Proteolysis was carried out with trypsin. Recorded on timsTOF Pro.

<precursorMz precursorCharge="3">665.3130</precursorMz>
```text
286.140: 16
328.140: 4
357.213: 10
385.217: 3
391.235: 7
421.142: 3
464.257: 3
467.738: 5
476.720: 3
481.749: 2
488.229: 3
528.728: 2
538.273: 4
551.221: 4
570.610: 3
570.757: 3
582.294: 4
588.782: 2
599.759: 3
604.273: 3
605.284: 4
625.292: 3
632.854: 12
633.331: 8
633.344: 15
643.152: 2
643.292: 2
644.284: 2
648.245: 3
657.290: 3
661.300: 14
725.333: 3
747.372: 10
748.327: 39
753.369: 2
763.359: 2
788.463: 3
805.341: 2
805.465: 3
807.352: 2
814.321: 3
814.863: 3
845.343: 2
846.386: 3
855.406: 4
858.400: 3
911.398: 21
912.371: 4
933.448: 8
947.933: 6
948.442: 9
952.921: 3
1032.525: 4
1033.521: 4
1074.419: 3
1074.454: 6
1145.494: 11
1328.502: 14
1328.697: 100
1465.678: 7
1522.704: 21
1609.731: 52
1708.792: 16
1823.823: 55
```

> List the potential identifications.
VADVSGDNGFVWNGGTDRK
Confidence: very strong, 99%
Alternatives: none found

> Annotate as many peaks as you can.
286.140 (b3), 633.331 (y6), 644.284 (b7), 747.372 (y7), 846.386 (y16-NH3++), 933.448 (y8), 947.933 (y18++), 948.442 (y18++ iso1), 1032.525 (y9), 1033.521 (y9 iso1), 1465.678 (y13), 1522.704 (y14), 1609.731 (y15), 1708.792 (y16), 1823.823 (y17)

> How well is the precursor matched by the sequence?
The calculated m/z is 665.3169, so the error is -5.9 ppm.

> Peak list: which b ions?
b3 and b7.